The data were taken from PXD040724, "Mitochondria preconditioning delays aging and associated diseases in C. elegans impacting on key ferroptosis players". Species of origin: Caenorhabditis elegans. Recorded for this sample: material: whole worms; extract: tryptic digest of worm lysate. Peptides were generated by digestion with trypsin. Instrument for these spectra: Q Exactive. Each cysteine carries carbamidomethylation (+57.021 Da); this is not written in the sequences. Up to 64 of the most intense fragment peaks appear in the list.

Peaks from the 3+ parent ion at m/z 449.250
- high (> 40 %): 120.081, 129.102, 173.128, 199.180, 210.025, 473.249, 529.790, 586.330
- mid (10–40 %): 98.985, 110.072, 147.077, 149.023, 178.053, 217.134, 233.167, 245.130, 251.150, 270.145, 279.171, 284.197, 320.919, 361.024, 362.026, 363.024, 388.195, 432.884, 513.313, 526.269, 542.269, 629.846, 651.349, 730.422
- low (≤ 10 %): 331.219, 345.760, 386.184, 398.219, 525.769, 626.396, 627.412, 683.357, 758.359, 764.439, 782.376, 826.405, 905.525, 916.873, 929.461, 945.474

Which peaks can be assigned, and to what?
331.219 -> y2 +RR; 388.195 -> y5++ +WEE; 473.249 -> y7++ +GL; 529.790 -> y8++ +L; 586.330 -> y9++ +L; 629.846 -> y10++ +S; 758.359 -> y5-NH3; 270.145 -> b3-H2O; 147.077 -> a2; 284.197 -> internal LLG

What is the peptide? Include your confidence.
SSLLGLWEERR (confidence 0.90)